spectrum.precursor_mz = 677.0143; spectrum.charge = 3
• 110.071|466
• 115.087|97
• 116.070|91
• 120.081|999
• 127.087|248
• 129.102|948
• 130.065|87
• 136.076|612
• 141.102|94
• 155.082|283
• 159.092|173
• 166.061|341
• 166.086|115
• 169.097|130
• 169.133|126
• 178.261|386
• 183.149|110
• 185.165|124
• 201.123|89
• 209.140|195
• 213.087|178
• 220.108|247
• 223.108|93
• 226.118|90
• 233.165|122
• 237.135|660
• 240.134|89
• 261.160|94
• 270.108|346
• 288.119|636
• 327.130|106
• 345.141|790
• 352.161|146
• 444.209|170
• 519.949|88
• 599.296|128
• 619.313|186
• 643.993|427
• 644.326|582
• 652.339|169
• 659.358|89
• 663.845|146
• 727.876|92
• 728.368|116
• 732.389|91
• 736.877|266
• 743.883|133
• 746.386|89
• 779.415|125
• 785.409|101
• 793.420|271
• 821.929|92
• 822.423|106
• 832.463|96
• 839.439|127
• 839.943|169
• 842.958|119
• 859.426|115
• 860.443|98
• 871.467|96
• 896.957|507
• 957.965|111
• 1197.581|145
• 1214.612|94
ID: VHDIRWNFEKFLVGPDG
How sure: 0.90
Mods: none
Cleavages seen: 8 of 16
Measured neutral mass: 2028.021 Da
Peak labels:
• 110.071|466 imm H
• 115.087|97 none
• 116.070|91 none
• 120.081|999 imm F
• 127.087|248 GP-CO internal
• 129.102|948 none
• 130.065|87 none
• 136.076|612 none
• 141.102|94 none
• 155.082|283 GP internal
• 159.092|173 imm W
• 166.061|341 none
• 166.086|115 none
• 169.097|130 none
• 169.133|126 none
• 178.261|386 none
• 183.149|110 none
• 185.165|124 none
• 201.123|89 none
• 209.140|195 a2+
• 213.087|178 PD internal
• 220.108|247 none
• 223.108|93 none
• 226.118|90 none
• 233.165|122 FL-CO internal
• 237.135|660 b2+
• 240.134|89 none
• 261.160|94 FL internal
• 270.108|346 y3-H2O+
• 288.119|636 y3+
• 327.130|106 y4-H2O+
• 345.141|790 y4+
• 352.161|146 b3+
• 444.209|170 y5+
• 519.949|88 none
• 599.296|128 b9++
• 619.313|186 none
• 643.993|427 y16+++
• 644.326|582 y16+++ 13C
• 652.339|169 none
• 659.358|89 none
• 663.845|146 none
• 727.876|92 b11-H2O++
• 728.368|116 b11-NH3++
• 732.389|91 none
• 736.877|266 b11++
• 743.883|133 none
• 746.386|89 none
• 779.415|125 none
• 785.409|101 none
• 793.420|271 b12++
• 821.929|92 none
• 822.423|106 none
• 832.463|96 y8+
• 839.439|127 y14++
• 839.943|169 y14++ 13C
• 842.958|119 b13++
• 859.426|115 none
• 860.443|98 none
• 871.467|96 b14++
• 896.957|507 y15++
• 957.965|111 none
• 1197.581|145 b9+
• 1214.612|94 none

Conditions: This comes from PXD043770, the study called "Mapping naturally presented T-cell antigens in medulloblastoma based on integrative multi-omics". organism=Homo sapiens. Sample details: material: brain tumor tissue; clinical group: medulloblastoma; extract: HLA class II immunoprecipitation (Tü39 and L243). The peptides were not produced by a protease digestion step. Note that the data were acquired on Orbitrap Fusion Lumos with HCD fragmentation.